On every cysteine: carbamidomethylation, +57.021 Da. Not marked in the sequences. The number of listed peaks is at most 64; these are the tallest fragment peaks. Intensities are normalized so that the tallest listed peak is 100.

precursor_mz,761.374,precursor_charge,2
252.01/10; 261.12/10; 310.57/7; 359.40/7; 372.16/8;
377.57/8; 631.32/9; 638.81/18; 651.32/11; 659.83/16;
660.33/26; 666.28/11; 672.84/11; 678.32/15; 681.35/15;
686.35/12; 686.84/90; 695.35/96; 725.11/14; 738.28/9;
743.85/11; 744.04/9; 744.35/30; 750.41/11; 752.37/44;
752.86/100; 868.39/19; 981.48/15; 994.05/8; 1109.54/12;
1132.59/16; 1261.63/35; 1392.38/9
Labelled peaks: y3+ 261.12, y8+ 868.39, y9+ 981.48, y10+ 1109.54, b10+ 1132.59, b11+ 1261.63, b11++ 631.32, b12++ 659.83, b13++ 695.35, y4-H2O+ 372.16, y7-NH3+ 738.28, y12-NH3++ 660.33, b7-NH3+ 750.41, b12-NH3++ 651.32, b13-H2O++ 686.35, b13-NH3++ 686.84, precursor-H2O++ 752.37, precursor-NH3++ 752.86
First choice: ANNIQIIHNNEGAN
Match confidence: 99%
Molecular formula: C62H100N22O23 | Calculated mass: 1520.7332 Da | Share of listed intensity explained: 75% | Cleavages seen: 7 of 13 | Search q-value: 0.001 | Protein match: Lipid II isoglutaminyl synthase (glutamine-hydrolyzing) subunit MurT (murT, A0A0H3JUU7) | Residues: 72-85 | Species: Staphylococcus aureus | Neutral mass: 1520.733 Da | Peptide ends: one end was not made by the enzyme | Order not shown by the fragments: A1-I4, I7-N10

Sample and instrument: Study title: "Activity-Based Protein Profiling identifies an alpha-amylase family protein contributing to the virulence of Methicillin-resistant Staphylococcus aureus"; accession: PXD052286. Species sampled: Staphylococcus aureus. The enzyme used for digestion was trypsin. The instrument in this experiment was LTQ Orbitrap; ions were fragmented by CID.